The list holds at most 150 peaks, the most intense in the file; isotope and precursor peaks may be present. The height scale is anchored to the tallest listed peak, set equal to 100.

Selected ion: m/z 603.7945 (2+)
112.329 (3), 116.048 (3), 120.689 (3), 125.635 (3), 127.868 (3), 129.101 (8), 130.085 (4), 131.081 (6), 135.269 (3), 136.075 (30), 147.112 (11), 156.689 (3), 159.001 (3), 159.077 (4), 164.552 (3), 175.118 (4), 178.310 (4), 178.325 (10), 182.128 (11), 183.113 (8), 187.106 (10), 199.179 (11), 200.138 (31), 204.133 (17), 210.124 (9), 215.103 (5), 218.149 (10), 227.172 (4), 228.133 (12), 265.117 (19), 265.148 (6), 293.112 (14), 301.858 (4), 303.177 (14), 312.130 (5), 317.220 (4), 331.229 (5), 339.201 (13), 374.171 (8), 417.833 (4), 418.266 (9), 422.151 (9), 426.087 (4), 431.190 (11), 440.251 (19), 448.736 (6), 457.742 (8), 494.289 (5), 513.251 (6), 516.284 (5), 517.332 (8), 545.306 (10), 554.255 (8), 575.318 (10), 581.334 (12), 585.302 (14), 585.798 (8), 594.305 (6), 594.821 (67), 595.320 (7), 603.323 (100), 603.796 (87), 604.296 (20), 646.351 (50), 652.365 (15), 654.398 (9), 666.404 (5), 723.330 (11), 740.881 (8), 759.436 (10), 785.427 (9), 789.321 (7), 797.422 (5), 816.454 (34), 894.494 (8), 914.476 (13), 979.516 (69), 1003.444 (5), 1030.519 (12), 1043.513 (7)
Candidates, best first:
1. YEEMHVTIGK - confident, 99%
Calculated mass: 1205.5751 Da
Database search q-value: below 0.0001
Cleavage: one end was not made by the enzyme
Order not fixed by the main ion series: none
Peak annotations:
147.112 → y1+
204.133 → y2+
317.220 → y3+
418.266 → y4+
517.332 → y5+
654.398 → y6+
785.427 → y7+
914.476 → y8+
457.742 → y8++
1043.513 → y9+
293.112 → b2+
422.151 → b3+
789.321 → b6+
1003.444 → b8+
129.101 → y1-H2O+
130.085 → y1-NH3+
187.106 → y2-NH3+
448.736 → y8-H2O++
513.251 → y9-H2O++
265.117 → a2+
603.796 → prec++
136.075 → Imm-Y
604.296 → prec++ iso1

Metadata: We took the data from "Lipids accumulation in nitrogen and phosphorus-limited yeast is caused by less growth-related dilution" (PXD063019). The study's record names Yarrowia lipolytica and Rhodotorula toruloides. The sample: strain: IFO0880; material: cells; method: label-free data-dependent acquisition, Orbitrap Fusion Lumos. Cleaved with trypsin. The fragments were produced by HCD.